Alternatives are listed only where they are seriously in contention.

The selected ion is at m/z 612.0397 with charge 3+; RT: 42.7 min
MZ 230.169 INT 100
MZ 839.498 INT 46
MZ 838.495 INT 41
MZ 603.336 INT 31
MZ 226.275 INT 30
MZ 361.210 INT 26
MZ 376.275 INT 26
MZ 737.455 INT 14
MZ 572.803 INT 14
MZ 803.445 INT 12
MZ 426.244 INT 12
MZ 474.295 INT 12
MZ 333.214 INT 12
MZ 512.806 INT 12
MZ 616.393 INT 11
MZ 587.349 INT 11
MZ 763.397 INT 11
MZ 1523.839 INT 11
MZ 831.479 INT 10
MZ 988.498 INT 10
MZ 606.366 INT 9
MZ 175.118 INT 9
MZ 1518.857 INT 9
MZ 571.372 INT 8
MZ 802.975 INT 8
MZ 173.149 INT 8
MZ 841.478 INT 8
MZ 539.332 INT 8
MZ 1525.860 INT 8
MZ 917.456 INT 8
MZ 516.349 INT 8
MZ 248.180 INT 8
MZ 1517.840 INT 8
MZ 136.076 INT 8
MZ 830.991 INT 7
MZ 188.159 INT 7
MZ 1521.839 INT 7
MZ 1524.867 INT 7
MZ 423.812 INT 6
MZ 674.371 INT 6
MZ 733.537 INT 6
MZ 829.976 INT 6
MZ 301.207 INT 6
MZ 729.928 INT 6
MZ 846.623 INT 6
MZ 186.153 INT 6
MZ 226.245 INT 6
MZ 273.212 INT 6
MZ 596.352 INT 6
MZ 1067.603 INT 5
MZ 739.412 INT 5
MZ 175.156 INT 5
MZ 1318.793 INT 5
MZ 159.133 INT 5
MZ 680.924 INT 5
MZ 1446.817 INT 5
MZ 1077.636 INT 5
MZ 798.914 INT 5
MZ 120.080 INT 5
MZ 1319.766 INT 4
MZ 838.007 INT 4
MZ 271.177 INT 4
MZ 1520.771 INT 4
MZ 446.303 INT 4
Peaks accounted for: 376.275 [y_1], 733.537 [y_2], 846.623 [y_3], 423.812 [y_3(2+)], 516.349 [y_5(2+)], 616.393 [y_7(2+)], 680.924 [y_8(2+)], 737.455 [y_9(2+)], 361.210 [b_1], 474.295 [b_2], 603.336 [b_3], 674.371 [b_4], 917.456 [b_6], 988.498 [b_7], 729.928 [b_9(2+)], 333.214 [a_1], 446.303 [a_2], 606.366 [prec-NH3(3+)], 230.169 [cleaved tag]
Peptide call: [TMT6plex]-MLEAENALK[TMT6plex]K[TMT6plex] - 0.99
Formula: C73[13C]12H147N16[15N]3O22S | Error: -1.6 ppm | Matched intensity: 42% | Bond coverage: 9 of 9 | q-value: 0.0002 | Protein match: Rho GTPase-activating protein 29 (ARHGAP29, Q52LW3) | Location: 318-327 | Measured neutral mass: 1833.097 Da

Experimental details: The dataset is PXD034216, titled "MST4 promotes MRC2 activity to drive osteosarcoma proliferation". The biological source of the sample is Homo sapiens. Sample conditions: strain: SaOS-2; material: osteosarcoma cells; tmt mix: MST4 overexpression and empty vector control, three replicates each. The digesting enzyme was trypsin. Spectra were acquired by HCD fragmentation; the instrument was Orbitrap Fusion.